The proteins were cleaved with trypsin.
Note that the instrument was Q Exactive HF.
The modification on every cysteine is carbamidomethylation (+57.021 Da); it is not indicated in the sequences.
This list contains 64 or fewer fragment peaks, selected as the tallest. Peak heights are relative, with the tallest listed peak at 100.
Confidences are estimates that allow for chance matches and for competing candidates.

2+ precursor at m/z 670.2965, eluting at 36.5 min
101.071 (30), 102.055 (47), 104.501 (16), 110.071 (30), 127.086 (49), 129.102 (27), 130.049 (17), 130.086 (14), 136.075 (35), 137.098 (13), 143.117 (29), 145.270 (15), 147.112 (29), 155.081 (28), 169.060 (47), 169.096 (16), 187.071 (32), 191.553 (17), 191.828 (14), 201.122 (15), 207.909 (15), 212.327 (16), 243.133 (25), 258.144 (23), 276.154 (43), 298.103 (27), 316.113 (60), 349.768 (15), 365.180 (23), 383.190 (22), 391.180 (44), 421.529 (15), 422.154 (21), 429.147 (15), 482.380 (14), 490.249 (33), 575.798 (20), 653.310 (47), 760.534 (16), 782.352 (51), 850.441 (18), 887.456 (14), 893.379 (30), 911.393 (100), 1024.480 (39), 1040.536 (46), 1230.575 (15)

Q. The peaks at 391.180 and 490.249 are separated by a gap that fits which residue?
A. The separation is 99.069, consistent with valine (V) at residue mass 99.068.

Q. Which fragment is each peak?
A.
147.112 → y1
276.154 → y2
391.180 → y3
490.249 → y4
653.310 → y5
782.352 → y6
911.393 → y7
1024.480 → y8
187.071 → b2
316.113 → b3
129.102 → y1-H2O
130.086 → y1-NH3
258.144 → y2-H2O
893.379 → y7-H2O
169.060 → b2-H2O
298.103 → b3-H2O
102.055 → a1
243.133 → int. EI
422.154 → int. EEY
136.075 → Y immonium

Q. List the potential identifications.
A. {"EGEIEEYVDEK": "near certain, 99%"}

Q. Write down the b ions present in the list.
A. b2 and b3.

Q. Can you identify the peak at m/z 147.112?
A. The signal at m/z 147.112 corresponds to y1, namely the last residue (K), charge 1+.